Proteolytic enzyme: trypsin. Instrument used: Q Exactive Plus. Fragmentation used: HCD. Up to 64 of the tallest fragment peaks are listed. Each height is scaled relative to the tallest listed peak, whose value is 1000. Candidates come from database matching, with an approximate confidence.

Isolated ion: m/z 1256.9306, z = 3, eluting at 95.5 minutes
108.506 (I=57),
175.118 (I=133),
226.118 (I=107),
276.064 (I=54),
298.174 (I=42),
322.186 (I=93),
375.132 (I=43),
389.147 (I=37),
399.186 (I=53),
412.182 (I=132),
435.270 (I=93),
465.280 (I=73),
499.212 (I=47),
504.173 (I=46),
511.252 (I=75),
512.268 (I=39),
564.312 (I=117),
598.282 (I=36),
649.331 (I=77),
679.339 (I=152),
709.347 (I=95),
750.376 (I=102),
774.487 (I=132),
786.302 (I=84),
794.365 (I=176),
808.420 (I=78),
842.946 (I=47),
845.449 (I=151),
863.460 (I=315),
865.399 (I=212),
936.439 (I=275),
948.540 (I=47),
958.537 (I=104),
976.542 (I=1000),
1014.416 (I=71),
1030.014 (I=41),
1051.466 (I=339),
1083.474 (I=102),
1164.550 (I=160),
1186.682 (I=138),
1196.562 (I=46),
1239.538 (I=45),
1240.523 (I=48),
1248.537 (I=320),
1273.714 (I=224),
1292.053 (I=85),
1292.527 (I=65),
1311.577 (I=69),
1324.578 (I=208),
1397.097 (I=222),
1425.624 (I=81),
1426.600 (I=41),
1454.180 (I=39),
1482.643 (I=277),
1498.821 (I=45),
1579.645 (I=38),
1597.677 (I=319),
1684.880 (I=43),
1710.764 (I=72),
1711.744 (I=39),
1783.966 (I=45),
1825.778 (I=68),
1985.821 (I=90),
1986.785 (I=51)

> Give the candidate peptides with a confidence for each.
SDPVIHTLLPLSPQGEVC[+57.0215]DIN[+0.9840]GTC[+57.0215]LDAADDELFR (99%)

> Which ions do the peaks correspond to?
175.118 y1; 226.118 internal PQ; 276.064 internal C[+57.0215]D; 298.174 internal PLS; 322.186 y2; 375.132 internal VC[+57.0215]D; 389.147 internal EVC[+57.0215]; 399.186 b4; 412.182 internal PQGE; 435.270 y3; 465.280 internal IHTL; 504.173 internal EVC[+57.0215]D; 511.252 internal PQGEV; 512.268 b5; 564.312 y4; 649.331 b6; 679.339 y5; 750.376 b7; 794.365 y6; 842.946 b16++; 845.449 b8-H2O; 863.460 b8; 865.399 y7; 936.439 y8; 958.537 b9-H2O; 976.542 b9; 1030.014 b19++; 1051.466 y9; 1164.550 y10; 1186.682 b11; 1239.538 y22-H2O++; 1248.537 y22++; 1273.714 b12; 1292.053 y23++; 1324.578 y11; 1425.624 y12; 1482.643 y13; 1498.821 b14; 1597.677 y14; 1684.880 b16; 1710.764 y15; 1783.966 b17; 1825.778 y16; 1985.821 y17

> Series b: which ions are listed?
b4, b5, b6, b7, b8, b9, b11, b12, b14, b16, b17 and b19.

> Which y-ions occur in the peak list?
y1, y2, y3, y4, y5, y6, y7, y8, y9, y10, y11, y12, y13, y14, y15, y16, y17, y22 and y23.

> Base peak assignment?
At m/z 976.542: b9, corresponding to the first 9 residues (SDPVIHTLL), charge 1+.